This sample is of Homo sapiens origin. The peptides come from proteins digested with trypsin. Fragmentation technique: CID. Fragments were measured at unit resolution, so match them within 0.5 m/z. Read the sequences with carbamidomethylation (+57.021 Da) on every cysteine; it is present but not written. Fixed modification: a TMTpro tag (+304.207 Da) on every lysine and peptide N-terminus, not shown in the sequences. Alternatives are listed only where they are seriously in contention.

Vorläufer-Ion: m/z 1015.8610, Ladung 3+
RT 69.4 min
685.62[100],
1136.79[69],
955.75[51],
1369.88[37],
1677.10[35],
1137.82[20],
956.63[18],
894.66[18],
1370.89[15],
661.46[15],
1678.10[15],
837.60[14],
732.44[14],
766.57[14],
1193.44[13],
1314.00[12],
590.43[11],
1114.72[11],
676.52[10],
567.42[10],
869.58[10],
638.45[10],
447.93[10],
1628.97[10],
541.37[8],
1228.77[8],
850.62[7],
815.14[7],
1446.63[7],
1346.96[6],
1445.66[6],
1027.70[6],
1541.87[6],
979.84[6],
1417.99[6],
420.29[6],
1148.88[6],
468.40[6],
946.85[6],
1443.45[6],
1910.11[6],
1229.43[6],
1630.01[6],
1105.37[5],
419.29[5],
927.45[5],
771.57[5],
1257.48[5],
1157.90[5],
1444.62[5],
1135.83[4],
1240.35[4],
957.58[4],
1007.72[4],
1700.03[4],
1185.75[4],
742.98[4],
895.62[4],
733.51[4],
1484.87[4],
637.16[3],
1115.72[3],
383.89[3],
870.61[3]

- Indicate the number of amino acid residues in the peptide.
  Length: 29 residues.

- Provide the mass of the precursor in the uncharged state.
  It comes to 3044.561 Da, via (m/z − 1.00728) × 3.

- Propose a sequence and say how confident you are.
  YVAQAGLEPLASGDPSASASHAAGITGSR, 99%

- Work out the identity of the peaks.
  {"y4": 420.29, "b6^2": 447.93, "b1": 468.40, "b2": 567.42, "y6": 590.43, "y14^2": 637.16, "b3": 638.45, "y7": 661.46, "y15-H2O^2": 676.52, "y15^2": 685.62, "y8": 732.44, "y8 iso1": 733.51, "y16^2": 742.98, "b4": 766.57, "y17^2": 771.57, "y18^2": 815.14, "b5": 837.60, "y19^2": 850.62, "y9": 869.58, "y9 iso1": 870.61, "b6": 894.66, "b6 iso1": 895.62, "y21^2": 955.75, "y10": 956.63, "b7": 1007.72, "y11": 1027.70, "y24^2": 1105.37, "y12": 1114.72, "y12 iso1": 1115.72, "b8": 1136.79, "b8 iso1": 1137.82, "b21-H2O^2": 1148.88, "b21^2": 1157.90, "y13": 1185.75, "b22^2": 1193.44, "b23^2": 1228.77, "y27^2": 1240.35, "b24^2": 1257.48, "b25^2": 1314.00, "b10": 1346.96, "y15": 1369.88, "y15 iso1": 1370.89, "b11": 1417.99, "y16": 1484.87, "y17": 1541.87, "y18": 1628.97, "y18 iso1": 1630.01, "b14": 1677.10, "b14 iso1": 1678.10, "y19": 1700.03, "y21": 1910.11}